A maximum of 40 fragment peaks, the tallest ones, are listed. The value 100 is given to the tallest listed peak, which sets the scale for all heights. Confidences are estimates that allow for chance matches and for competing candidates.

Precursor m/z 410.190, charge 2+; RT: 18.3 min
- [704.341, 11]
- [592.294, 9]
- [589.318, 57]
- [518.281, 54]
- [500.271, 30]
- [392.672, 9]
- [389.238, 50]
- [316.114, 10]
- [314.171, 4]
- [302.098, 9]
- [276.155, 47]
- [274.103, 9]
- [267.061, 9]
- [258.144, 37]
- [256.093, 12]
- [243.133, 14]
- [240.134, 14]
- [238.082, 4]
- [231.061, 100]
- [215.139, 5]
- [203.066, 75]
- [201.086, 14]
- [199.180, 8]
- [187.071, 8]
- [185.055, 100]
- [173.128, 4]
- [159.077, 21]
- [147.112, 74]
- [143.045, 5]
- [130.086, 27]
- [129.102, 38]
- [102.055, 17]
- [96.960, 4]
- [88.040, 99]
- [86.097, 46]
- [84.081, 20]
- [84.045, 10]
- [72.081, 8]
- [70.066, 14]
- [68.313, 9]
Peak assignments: 147.112 -> y1 +K | 276.155 -> y2 +E | 389.238 -> y3 +L | 518.281 -> y4 +E | 589.318 -> y5 +A | 704.341 -> y6 +N(deam) | 231.061 -> b2 +DN(deam) | 302.098 -> b3 +A | 129.102 -> y1-H2O | 130.086 -> y1-NH3 | 258.144 -> y2-H2O | 500.271 -> y4-H2O | 88.040 -> a1 | 203.066 -> a2 | 274.103 -> a3 | 159.077 -> int. N(deam)A-CO | 187.071 -> int. N(deam)A | 201.086 -> int. AE | 215.139 -> int. EL-CO | 243.133 -> int. EL | 314.171 -> int. AEL | 316.114 -> int. N(deam)AE | 84.045 -> Imm-E-H2O | 84.081 -> Imm-K-NH3 | 86.097 -> Imm-L/I | 102.055 -> Imm-E
Candidates, best first:
1. DN(deam)AELEK (near certain)
PTMs: deamidation on N2 | Calculated mass: 818.3658 Da | Explained intensity: 81% | Backbone bonds with an ion: 6 of 6 | Taxon: Homo sapiens | Order taken from the database: none

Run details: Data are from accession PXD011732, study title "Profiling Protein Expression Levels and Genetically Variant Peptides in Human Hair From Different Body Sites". The sample material stems from Homo sapiens. The peptides result from digestion with trypsin. Instrument = Q Exactive; fragmentation = HCD.